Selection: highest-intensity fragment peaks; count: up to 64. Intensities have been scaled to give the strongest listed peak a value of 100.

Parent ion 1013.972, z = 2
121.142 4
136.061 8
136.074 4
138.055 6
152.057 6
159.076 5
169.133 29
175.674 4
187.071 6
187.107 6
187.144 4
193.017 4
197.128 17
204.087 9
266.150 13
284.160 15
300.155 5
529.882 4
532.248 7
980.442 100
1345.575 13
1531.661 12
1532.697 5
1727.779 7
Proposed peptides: {"DAIPVSVSYDPRYDNAGTS": "probable"}
Formula: C87H131N23O33 | Calculated monoisotopic mass: 2025.9280 Da | Backbone bonds with an ion: 5 of 18 | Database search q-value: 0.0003 | Residues the ladder does not order: D1-A2, P4-V5, S6-V7, S8-D10, P11-S19
Matched peaks:
980.442,y9+
169.133,int PV-CO
197.128,int PV
284.160,int PVS
266.150,int PVS-H2O
1345.575,y12+
1531.661,y14+
532.248,int YDPR
1727.779,y16+
187.071,b2+
187.107,int VS
300.155,b3+
159.076,a2+
136.074,imm. Y

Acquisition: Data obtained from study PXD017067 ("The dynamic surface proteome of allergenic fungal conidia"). Sample conditions: strain: CEA10; material: resting conidia. For digestion, trypsin was used. The mass spectrometer was Q Exactive.